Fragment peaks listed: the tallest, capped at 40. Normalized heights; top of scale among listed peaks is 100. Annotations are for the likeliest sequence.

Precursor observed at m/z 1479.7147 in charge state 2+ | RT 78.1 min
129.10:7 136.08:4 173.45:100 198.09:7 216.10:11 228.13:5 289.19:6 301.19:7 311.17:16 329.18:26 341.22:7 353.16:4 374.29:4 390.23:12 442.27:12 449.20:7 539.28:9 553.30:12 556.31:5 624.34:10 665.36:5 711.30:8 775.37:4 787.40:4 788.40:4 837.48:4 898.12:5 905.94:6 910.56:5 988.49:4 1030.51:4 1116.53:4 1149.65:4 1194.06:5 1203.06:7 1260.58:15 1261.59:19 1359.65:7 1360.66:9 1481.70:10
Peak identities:
mz,ion
129.10,y1-H2O
136.08,immonium Y
198.09,b2-H2O
216.10,b2
228.13,int(LN)
289.19,y3
301.19,a3
311.17,b3-H2O
329.18,b3
341.22,int(ILN)
390.23,y4
442.27,b4
449.20,int(PSYT)
539.28,b5-NH3
553.30,y5
556.31,b5
624.34,y6
711.30,int(PSYTFD)
787.40,y7
788.40,y7 13C
1116.53,y10
1260.58,y12
1261.59,y12 13C
1359.65,y13
1360.66,y13 13C
Ranked matches:
#1 NTILNPSYTFDSFVVGSSNQYAYTAAK (prob. 0.90)
Mods: none
Formula: C134H196N32O44
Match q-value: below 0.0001
Neutral mass: 2957.415 Da
Stretches of unproven order: N1-T2, P6-V14, G16-S17, S18-Q20, A25-K27

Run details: Organisms in this study: Sulfurospirillum multivorans and Sulfurospirillum cavolei NBRC 109482. Recorded for this sample: material: cells; extract: crude extract, short SDS gel cleanup. Proteins were digested with trypsin. The spectra come from Orbitrap Fusion, and fragmentation was by HCD.